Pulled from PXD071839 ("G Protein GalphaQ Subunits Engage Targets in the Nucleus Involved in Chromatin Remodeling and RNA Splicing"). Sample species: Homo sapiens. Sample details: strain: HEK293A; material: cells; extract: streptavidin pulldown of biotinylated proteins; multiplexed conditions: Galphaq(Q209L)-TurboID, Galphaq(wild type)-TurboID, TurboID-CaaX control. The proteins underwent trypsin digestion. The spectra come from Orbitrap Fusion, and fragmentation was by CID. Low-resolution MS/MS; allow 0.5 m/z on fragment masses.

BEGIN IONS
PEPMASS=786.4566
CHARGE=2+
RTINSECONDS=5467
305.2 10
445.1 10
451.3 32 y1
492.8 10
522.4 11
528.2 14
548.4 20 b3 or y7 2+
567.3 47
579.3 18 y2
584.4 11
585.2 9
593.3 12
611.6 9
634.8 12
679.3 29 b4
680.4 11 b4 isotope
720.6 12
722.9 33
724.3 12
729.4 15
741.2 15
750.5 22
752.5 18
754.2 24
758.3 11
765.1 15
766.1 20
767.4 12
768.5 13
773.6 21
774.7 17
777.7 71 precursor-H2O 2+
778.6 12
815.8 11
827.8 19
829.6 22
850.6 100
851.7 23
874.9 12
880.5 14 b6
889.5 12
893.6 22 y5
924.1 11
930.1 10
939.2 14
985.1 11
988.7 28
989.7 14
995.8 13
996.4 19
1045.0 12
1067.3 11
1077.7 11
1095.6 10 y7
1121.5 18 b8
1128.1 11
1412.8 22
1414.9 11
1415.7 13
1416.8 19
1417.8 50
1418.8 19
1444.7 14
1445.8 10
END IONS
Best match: (tmtpro)-TAAMSNLQK(tmtpro) (0.99)
Modified residues: a TMTpro tag on the N-terminus and a TMTpro tag on K9
Elemental formula: C55[13C]14H120N14[15N]4O20S
Theoretical neutral mass: 1570.8998 Da
Error: -0.7 ppm
Share of listed intensity explained: 20%
Backbone bonds with an ion: 5 of 8
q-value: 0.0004
Source protein: Fibroblast growth factor receptor substrate 2 (FRS2, Q8WU20)
Protein's organism: Homo sapiens
Measured neutral mass: 1570.899 Da